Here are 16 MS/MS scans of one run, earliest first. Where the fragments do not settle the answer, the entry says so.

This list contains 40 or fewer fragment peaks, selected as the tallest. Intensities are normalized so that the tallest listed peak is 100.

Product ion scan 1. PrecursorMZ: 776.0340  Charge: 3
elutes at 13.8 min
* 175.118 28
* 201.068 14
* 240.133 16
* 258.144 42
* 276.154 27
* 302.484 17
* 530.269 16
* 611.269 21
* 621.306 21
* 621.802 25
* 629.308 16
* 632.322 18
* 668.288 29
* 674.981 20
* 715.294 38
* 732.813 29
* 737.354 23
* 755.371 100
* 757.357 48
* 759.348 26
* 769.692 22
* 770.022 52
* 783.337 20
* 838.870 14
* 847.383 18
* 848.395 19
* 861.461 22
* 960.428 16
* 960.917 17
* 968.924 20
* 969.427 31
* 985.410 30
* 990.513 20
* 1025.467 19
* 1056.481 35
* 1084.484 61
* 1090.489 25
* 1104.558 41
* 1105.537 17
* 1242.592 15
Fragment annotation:
* 276.154 = y2
* 632.322 = y5
* 861.461 = y7
* 990.513 = y8
* 1104.558 = y9
* 621.306 = y10(2+)
* 757.357 = b6
* 985.410 = b7
* 1084.484 = b8
* 611.269 = b9(2+)
* 668.288 = b10(2+)
* 732.813 = b11(2+)
* 783.337 = b12(2+)
* 847.383 = b13(2+)
* 968.924 = b15(2+)
* 1025.467 = b16(2+)
* 258.144 = y2-H2O
* 838.870 = b13-NH3(2+)
* 1056.481 = a8
* 769.692 = precursor-H2O(3+)
* 770.022 = precursor-NH3(3+)
* 621.802 = y10(2+) M+1
* 969.427 = b15(2+) M+1
Possible identities:
* NRTQEQC(nem)VHNETKNELEK isolated at M+1: 0.99
Elemental formula: C94H153N31O36S; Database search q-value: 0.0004; Protein: Dynamin-like GTPase OPA1, mitochondrial (Opa1, Q2TA68); Taxon: Rattus norvegicus

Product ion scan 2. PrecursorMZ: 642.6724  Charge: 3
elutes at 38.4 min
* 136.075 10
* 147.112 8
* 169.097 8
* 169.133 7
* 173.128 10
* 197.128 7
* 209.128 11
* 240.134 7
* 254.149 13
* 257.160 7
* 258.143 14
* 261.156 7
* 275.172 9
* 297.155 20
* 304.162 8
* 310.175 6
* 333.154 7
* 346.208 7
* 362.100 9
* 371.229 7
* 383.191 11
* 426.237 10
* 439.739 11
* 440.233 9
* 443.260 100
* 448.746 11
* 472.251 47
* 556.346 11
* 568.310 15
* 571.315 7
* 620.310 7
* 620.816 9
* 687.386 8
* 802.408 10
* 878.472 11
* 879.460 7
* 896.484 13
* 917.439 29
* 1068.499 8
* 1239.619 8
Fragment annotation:
* 147.112 = y1
* 261.156 = y2
* 472.251 = y4
* 571.315 = y5
* 258.143 = b2
* 371.229 = b3
* 240.134 = b2-H2O
Possible identities:
* EKLIAPVADDETAVPNNK isolated at M+2: 0.90
Elemental formula: C83H138N22O30; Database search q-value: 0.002; Protein: L-lactate dehydrogenase B chain (Ldhb, P42123); Taxon: Rattus norvegicus

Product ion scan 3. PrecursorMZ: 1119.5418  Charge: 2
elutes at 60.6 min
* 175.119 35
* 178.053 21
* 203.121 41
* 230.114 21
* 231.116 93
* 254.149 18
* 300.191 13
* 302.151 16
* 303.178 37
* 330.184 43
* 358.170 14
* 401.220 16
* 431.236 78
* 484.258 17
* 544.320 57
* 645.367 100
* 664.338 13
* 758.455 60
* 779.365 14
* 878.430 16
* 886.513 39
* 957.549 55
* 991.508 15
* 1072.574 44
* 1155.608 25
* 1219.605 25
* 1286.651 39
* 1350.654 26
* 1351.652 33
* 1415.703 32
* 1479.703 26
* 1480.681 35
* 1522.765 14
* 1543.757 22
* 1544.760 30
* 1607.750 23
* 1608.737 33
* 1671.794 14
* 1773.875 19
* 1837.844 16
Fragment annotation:
* 175.119 = y1
* 303.178 = y2
* 431.236 = y3
* 544.320 = y4
* 645.367 = y5
* 758.455 = y6
* 886.513 = y7
* 957.549 = y8
* 1072.574 = y9
* 1219.605 = y10
* 1350.654 = y11
* 1479.703 = y12
* 1607.750 = y13
* 231.116 = b2
* 330.184 = b3
* 401.220 = b4
* 1155.608 = y10-CH4SO
* 1286.651 = y11-CH4SO
* 1543.757 = y13-CH4SO
* 484.258 = b5-H2O
* 203.121 = a2
* 230.114 = internal-TQ
* 302.151 = internal-MVA
* 358.170 = internal-TQQ
* 1351.652 = y11 M+1
* 1544.760 = y13-CH4SO M+1
Possible identities:
* VMVATQQEMM(ox)DAQLTLQQR isolated at M+1: 0.85
* VMVATQ(deam)QEMM(ox)DAQLTLQQR: 0.05
* VMVATQQ(deam)EMM(ox)DAQLTLQQR: 0.05
The 1 Da shift has two readings: isotope or deamidation.
Elemental formula: C91H157N27O32S3; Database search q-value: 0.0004; Protein: NADH dehydrogenase [ubiquinone] 1 beta subcomplex subunit 7 (Ndufb7, D3ZLT1); Taxon: Rattus norvegicus

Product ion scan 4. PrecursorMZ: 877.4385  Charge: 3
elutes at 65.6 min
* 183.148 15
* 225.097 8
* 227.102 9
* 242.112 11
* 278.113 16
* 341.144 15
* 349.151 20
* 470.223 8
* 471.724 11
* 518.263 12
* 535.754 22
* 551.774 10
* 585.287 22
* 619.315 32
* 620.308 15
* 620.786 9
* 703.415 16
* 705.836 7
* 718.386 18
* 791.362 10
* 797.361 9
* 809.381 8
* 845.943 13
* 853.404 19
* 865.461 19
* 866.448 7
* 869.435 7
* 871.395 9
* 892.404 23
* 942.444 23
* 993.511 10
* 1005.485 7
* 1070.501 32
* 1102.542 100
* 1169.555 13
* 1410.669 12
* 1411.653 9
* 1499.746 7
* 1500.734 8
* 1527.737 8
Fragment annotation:
* 791.362 = y6
* 892.404 = y7
* 1005.485 = y8
* 1102.542 = y9
* 551.774 = y9(2+)
* 871.395 = b7
* 942.444 = b8
* 471.724 = b8(2+)
* 1070.501 = b9
* 535.754 = b9(2+)
* 1169.555 = b10
* 585.287 = b10(2+)
* 1527.737 = b14
* 869.435 = b16(2+)
* 853.404 = b7-H2O
* 1410.669 = b13-H2O
* 1411.653 = b13-NH3
* 705.836 = b13-H2O(2+)
* 1499.746 = a14
Possible identities:
* ETSRPNWAQVSATVPITSC(nem)TVEK isolated at M+1: 0.90
Elemental formula: C113H181N31O39S; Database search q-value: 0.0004

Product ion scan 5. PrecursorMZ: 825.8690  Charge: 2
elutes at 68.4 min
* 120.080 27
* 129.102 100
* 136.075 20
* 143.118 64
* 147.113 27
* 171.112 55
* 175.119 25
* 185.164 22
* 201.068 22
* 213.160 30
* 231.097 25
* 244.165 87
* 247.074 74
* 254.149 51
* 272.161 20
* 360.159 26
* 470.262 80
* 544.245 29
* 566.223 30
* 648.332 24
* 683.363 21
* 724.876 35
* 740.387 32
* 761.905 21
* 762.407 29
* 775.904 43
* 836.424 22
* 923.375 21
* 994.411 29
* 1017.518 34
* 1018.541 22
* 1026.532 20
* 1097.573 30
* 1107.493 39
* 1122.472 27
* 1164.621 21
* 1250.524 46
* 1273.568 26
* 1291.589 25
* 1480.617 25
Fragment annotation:
* 247.074 = y1
* 360.159 = y2
* 544.245 = y4
* 923.375 = y7
* 994.411 = y8
* 1122.472 = y9
* 1250.524 = y11
* 1480.617 = y13
* 171.112 = b2
* 272.161 = b3
* 1107.493 = b11
* 1291.589 = b13
* 254.149 = b3-H2O
* 1273.568 = b13-H2O
* 143.118 = a2
* 244.165 = a3
* 231.097 = internal-TE
Possible identities:
* AVTEGAQAVEEPSIC(nem) with a sodium ion in place of a proton (+21.982 Da); the site is not settled: 0.90
Protein: NADH-ubiquinone oxidoreductase 75 kDa subunit, mitochondrial (Ndufs1, Q66HF1); Taxon: Rattus norvegicus

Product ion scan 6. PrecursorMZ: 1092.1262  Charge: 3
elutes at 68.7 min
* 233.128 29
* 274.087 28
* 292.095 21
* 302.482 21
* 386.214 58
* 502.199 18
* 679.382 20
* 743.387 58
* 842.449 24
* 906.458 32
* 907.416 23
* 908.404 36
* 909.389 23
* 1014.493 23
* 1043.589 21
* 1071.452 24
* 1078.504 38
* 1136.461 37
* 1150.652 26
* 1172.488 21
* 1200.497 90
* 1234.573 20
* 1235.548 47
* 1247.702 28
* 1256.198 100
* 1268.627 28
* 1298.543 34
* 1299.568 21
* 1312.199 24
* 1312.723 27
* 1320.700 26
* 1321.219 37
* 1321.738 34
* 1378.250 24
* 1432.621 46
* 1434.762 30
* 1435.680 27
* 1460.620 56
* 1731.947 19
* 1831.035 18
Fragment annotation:
* 386.214 = y3
* 743.387 = y6
* 906.458 = y7
* 1078.504 = y9
* 908.404 = b7
* 1071.452 = b8
* 1200.497 = b9
* 1460.620 = b11
* 842.449 = y7-CH4SO
* 1432.621 = a11
Possible identities:
* YNMRVEDYEPYPDDGMGYGDYPM(ox)LPNR isolated at M+1: 0.90
Elemental formula: C143H201N35O48S3; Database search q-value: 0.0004; Protein: NADH dehydrogenase [ubiquinone] 1 beta subcomplex subunit 8, mitochondrial (Ndufb8, B2RYS8); Taxon: Rattus norvegicus

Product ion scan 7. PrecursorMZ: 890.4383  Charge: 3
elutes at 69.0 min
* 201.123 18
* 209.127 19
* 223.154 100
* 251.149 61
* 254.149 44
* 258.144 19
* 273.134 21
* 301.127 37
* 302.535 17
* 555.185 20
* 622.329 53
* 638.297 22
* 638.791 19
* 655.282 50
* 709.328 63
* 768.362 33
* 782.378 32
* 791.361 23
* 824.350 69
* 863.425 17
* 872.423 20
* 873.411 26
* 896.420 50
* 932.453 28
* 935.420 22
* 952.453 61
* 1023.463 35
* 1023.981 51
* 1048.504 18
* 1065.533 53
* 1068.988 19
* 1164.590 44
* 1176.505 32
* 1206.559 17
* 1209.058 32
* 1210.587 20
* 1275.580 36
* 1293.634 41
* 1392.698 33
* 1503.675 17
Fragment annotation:
* 709.328 = y6
* 824.350 = y7
* 952.453 = y8
* 1065.533 = y9
* 1164.590 = y10
* 1293.634 = y11
* 1392.698 = y12
* 1023.463 = y17(2+)
* 1209.058 = y21(2+)
* 251.149 = b2
* 622.329 = b6
* 1176.505 = b10
* 1275.580 = b11
* 638.297 = b11(2+)
* 1503.675 = b13
* 935.420 = y8-NH3
* 1048.504 = y9-NH3
* 223.154 = a2
* 201.123 = internal-SI
* 258.144 = internal-IGS
* 555.185 = internal-PNC(nem)D
Possible identities:
* HIGSINPNC(nem)DVVEVIKDGYENAR isolated at M+2: 0.90
Elemental formula: C114H179N33O39S; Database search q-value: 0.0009; Protein: [Pyruvate dehydrogenase (acetyl-transferring)] kinase isozyme 1, mitochondrial (Pdk1, Q63065); Taxon: Rattus norvegicus

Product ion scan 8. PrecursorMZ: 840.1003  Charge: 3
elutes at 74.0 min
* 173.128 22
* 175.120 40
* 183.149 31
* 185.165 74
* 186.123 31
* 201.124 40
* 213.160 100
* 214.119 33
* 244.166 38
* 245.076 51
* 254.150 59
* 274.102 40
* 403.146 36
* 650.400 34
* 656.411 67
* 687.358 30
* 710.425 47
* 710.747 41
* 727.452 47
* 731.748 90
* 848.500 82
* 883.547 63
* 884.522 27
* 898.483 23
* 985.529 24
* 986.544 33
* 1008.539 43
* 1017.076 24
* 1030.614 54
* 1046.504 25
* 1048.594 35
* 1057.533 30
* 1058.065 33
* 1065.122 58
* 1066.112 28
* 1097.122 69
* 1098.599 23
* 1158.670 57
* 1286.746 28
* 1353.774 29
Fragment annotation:
* 175.120 = y1
* 656.411 = y6
* 727.452 = y7
* 883.547 = y9
* 1030.614 = y10
* 1158.670 = y11
* 1286.746 = y12
* 1008.539 = y19(2+)
* 1058.065 = y20(2+)
* 274.102 = b3
* 403.146 = b4
* 710.425 = y7-NH3
* 884.522 = y17-H2O(2+)
Possible identities:
* SADEVDDSAVELKQFGVAPLTVAR isolated at M+1: 0.90
Elemental formula: C109H177N29O39; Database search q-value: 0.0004

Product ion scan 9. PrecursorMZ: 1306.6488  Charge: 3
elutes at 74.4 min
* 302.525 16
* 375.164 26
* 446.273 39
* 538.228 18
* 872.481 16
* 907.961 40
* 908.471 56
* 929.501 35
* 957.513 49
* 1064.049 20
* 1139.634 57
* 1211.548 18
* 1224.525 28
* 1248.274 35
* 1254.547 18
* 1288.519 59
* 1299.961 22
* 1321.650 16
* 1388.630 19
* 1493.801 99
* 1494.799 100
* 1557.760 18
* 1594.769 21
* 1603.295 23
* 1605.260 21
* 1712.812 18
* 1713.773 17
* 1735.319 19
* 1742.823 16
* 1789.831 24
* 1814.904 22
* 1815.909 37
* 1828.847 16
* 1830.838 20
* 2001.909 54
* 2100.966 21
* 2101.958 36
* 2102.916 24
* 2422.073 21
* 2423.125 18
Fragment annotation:
* 446.273 = y3
* 872.481 = y7
* 929.501 = y8
* 1139.634 = y10
* 1493.801 = y13
* 1814.904 = y16
* 907.961 = y16(2+)
* 957.513 = y17(2+)
* 1603.295 = y29(2+)
* 1248.274 = y33(3+)
* 1789.831 = b16
* 2001.909 = b18
* 2100.966 = b19
* 2422.073 = b22
* 1211.548 = b22(2+)
* 1388.630 = b25(2+)
* 1735.319 = b32(2+)
* 1594.769 = y29-NH3(2+)
* 1605.260 = b30-H2O(2+)
* 1299.961 = precursor-NH3(3+)
* 375.164 = internal-PYN
* 538.228 = internal-PYNY
* 908.471 = y16(2+) M+1
* 1494.799 = y13 M+1
* 1815.909 = y16 M+1
* 2101.958 = b19 M+1
Possible identities:
* ATPYNYPVPVRDNGNMPDVPSHPQEPLGPSLEWLK isolated at M+3: 0.45
* ATPYNYPVPVRDNGNMPDVPSHPQEPLGPSLEWIK isolated at M+3: 0.45
These differ only by I and L, which have the same mass.

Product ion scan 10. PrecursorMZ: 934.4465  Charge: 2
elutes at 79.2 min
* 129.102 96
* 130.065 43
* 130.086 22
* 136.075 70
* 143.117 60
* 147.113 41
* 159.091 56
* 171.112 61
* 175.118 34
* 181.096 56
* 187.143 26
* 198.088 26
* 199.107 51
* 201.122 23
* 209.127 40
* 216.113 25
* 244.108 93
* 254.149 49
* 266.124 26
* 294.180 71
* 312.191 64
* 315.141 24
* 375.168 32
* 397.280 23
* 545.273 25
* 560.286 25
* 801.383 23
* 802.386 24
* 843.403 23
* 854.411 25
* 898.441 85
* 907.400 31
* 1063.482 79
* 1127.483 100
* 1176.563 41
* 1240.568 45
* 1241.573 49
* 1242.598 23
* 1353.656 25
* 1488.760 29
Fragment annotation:
* 147.113 = y1
* 375.168 = y2
* 545.273 = y4
* 907.400 = y7
* 1127.483 = y9
* 1240.568 = y10
* 1353.656 = y11
* 244.108 = b2
* 315.141 = b3
* 129.102 = y1-H2O
* 130.086 = y1-NH3
* 843.403 = y7-CH4SO
* 1063.482 = y9-CH4SO
* 1176.563 = y10-CH4SO
* 216.113 = a2
* 294.180 = internal-PTL-H2O
* 312.191 = internal-PTL
* 136.075 = imm. Y
* 159.091 = imm. W
* 1241.573 = y10 M+1
Possible identities:
* GWAPTLIGYSM(ox)QGLC(nem)K isolated at M+2: 0.99
Elemental formula: C84H128N20O24S2; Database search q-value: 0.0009; Protein: Solute carrier family 25 member 3 (Slc25a3, P16036); Taxon: Rattus norvegicus

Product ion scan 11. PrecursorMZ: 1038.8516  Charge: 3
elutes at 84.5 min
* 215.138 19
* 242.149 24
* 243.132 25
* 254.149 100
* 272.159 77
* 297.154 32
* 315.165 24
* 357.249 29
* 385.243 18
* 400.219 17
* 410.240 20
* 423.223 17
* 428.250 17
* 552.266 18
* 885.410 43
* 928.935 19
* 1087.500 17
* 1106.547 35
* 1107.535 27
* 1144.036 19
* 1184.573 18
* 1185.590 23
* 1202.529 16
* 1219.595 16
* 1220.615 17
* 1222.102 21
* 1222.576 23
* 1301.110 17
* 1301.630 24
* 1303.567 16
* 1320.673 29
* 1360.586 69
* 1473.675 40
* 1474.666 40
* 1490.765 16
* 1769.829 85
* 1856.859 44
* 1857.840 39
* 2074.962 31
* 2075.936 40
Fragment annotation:
* 423.223 = y3
* 552.266 = y4
* 1202.529 = y8
* 1303.567 = y9
* 1360.586 = y10
* 1473.675 = y11
* 1769.829 = y14
* 885.410 = y14(2+)
* 1856.859 = y15
* 928.935 = y15(2+)
* 2074.962 = y17
* 1087.500 = y18(2+)
* 1144.036 = y19(2+)
* 1222.102 = y21(2+)
* 1301.110 = y23(2+)
* 272.159 = b3
* 385.243 = b4
* 1184.573 = y20-H2O(2+)
* 254.149 = b3-H2O
* 357.249 = a4
* 242.149 = internal-LQ
* 297.154 = internal-PAQ
* 315.165 = internal-SAGV
* 400.219 = internal-SALQ
* 410.240 = internal-PAQL
* 1474.666 = y11 M+1
Possible identities:
* ISALQSAGVIVSMSPAQLGTC(nem)MYKEFEK isolated at M+1: 0.98
Elemental formula: C137H221N33O43S3; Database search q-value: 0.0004; Protein: Succinate--CoA ligase [ADP/GDP-forming] subunit alpha, mitochondrial (Suclg1, P13086); Taxon: Rattus norvegicus

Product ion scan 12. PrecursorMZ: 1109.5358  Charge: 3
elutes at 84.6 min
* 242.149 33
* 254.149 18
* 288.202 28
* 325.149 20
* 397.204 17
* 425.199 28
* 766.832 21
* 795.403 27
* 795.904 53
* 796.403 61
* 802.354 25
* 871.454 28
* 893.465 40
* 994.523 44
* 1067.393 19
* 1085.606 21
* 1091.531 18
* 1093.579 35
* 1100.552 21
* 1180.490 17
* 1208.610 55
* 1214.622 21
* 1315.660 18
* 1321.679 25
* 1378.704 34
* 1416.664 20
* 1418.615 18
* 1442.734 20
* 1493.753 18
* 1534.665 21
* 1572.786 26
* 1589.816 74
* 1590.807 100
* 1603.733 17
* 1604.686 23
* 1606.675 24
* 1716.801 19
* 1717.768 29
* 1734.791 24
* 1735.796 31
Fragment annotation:
* 288.202 = y2
* 893.465 = y7
* 994.523 = y8
* 1093.579 = y9
* 1208.610 = y10
* 1321.679 = y11
* 1378.704 = y12
* 1493.753 = y13
* 1590.807 = y14
* 795.904 = y14(2+)
* 1734.791 = b15
* 1572.786 = y14-H2O
* 325.149 = b3-H2O
* 425.199 = b4-NH3
* 1418.615 = b12-NH3
* 766.832 = b13-H2O(2+)
* 1603.733 = b14-H2O
* 1604.686 = b14-NH3
* 802.354 = b14-H2O(2+)
* 1716.801 = b15-H2O
* 1717.768 = b15-NH3
* 397.204 = internal-DALP
* 796.403 = y14(2+) M+1
* 1735.796 = b15 M+1
Possible identities:
* QVDVLIDTC(nem)HGEDALPN(deam)GLDVTFEVTELR isolated at M+2: 0.85
Elemental formula: C144H226N36O52S; Protein: Sorting and assembly machinery component 50 homolog (Samm50, Q6AXV4); Taxon: Rattus norvegicus

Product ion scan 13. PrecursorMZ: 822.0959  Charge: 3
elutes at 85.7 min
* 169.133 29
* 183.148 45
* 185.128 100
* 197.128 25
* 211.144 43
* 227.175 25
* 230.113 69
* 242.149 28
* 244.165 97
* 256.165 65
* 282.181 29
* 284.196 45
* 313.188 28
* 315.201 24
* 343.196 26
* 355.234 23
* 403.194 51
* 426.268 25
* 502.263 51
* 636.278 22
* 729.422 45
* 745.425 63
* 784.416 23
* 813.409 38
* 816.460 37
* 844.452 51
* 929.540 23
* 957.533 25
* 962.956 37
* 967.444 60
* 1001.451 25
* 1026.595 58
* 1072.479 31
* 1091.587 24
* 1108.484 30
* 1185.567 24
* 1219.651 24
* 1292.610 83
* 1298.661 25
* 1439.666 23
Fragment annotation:
* 636.278 = y5
* 1001.451 = y8
* 1072.479 = y9
* 1185.567 = y10
* 1298.661 = y11
* 284.196 = b3
* 355.234 = b4
* 426.268 = b5
Possible identities:
* GLIAAIC(nem)AGPTALLAHEVGFGC(nem)K isolated at M+2: 0.90
Elemental formula: C111H176N28O31S2; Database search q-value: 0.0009; Protein: Parkinson disease protein 7 homolog (Park7, O88767); Taxon: Rattus norvegicus

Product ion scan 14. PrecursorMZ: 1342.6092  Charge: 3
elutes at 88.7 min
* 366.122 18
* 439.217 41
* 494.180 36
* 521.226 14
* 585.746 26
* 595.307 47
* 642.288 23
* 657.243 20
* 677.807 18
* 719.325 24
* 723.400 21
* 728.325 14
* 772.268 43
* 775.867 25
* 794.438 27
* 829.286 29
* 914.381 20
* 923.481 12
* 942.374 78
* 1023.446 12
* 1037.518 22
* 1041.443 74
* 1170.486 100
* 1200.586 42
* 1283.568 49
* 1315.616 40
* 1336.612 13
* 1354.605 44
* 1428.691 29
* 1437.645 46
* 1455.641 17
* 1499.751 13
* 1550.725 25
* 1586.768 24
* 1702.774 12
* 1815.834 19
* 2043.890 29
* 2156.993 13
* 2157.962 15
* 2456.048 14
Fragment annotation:
* 439.217 = y3
* 595.307 = y5
* 723.400 = y6
* 794.438 = y7
* 923.481 = y8
* 1037.518 = y9
* 1200.586 = y10
* 1315.616 = y11
* 1428.691 = y12
* 1586.768 = y14
* 1815.834 = y16
* 2043.890 = y17
* 2456.048 = y20
* 366.122 = b2
* 494.180 = b3
* 657.243 = b4
* 772.268 = b5
* 829.286 = b6
* 942.374 = b7
* 1041.443 = b8
* 521.226 = b8(2+)
* 1170.486 = b9
* 585.746 = b9(2+)
* 1283.568 = b10
* 642.288 = b10(2+)
* 1354.605 = b11
* 677.807 = b11(2+)
* 1455.641 = b12
* 728.325 = b12(2+)
* 1437.645 = b12-H2O
* 719.325 = b12-H2O(2+)
* 1550.725 = b13-H2O
* 775.867 = b13-H2O(2+)
* 914.381 = a7
Possible identities:
* C(nem)HQYDGLVELATIC(nem)ALC(nem)NDSALDYNEAKGVYEK isolated at M+2: 0.98
Elemental formula: C175H263N43O60S3; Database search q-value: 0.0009

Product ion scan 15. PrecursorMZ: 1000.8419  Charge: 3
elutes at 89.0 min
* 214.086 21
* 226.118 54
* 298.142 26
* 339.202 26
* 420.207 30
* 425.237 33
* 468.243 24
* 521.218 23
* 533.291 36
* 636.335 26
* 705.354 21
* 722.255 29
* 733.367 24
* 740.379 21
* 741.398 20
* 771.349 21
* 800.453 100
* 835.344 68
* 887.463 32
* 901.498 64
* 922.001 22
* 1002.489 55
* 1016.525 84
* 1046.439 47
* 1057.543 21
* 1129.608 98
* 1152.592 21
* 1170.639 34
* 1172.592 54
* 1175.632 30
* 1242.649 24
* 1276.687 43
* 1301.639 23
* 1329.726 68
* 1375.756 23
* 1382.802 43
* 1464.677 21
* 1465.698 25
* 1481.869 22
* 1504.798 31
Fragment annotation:
* 420.207 = y4
* 533.291 = y5
* 800.453 = y8
* 901.498 = y9
* 1016.525 = y10
* 1129.608 = y11
* 1329.726 = y13
* 722.255 = b5
* 835.344 = b6
* 1046.439 = b8
* 771.349 = b6-CH4SO
* 339.202 = internal-QLP
* 425.237 = internal-PVLD
* 636.335 = internal-PNPVLD
Possible identities:
* FM(ox)C(nem)AQLPNPVLDSISIIDTPGILSGEK isolated at M+1: 0.90
Elemental formula: C133H215N31O43S2; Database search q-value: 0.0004; Protein: EH domain-containing protein 1 (Ehd1, Q641Z6); Taxon: Rattus norvegicus

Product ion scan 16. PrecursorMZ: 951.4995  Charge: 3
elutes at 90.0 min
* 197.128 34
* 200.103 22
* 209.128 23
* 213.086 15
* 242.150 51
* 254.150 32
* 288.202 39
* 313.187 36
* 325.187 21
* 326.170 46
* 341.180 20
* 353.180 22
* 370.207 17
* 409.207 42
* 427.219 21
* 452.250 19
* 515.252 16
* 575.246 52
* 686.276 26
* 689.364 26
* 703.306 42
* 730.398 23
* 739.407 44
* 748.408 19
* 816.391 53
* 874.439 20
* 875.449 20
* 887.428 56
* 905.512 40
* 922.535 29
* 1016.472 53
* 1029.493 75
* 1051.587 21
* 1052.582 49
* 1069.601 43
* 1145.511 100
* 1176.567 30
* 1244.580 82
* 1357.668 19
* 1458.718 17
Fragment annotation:
* 730.398 = y7
* 409.207 = y8(2+)
* 874.439 = y9
* 875.449 = b8
Possible identities:
* FAQILTSNPQVN(deam)AFAIFIGSLGDQAAR isolated at M+2: 0.35
* FAQILTSN(deam)PQVNAFAIFIGSLGDQAAR isolated at M+2: 0.10
* FAQILTSNPQ(deam)VNAFAIFIGSLGDQAAR isolated at M+2: 0.05
* FAQILTSNPQVNAFAIFIGSLGDQAAR isolated at M+3: 0.05
The 1 Da shift has two readings: isotope or deamidation.

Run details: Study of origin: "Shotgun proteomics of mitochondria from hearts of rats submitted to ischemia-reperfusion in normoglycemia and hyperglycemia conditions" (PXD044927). Sample origin: Rattus norvegicus. The sample: material: cardiac mitochondria; treatment: ex vivo ischemia-reperfusion; medium: hyperglycemic Krebs-Henseleit buffer. The proteins had been digested by trypsin. Spectrometer: Q Exactive HF.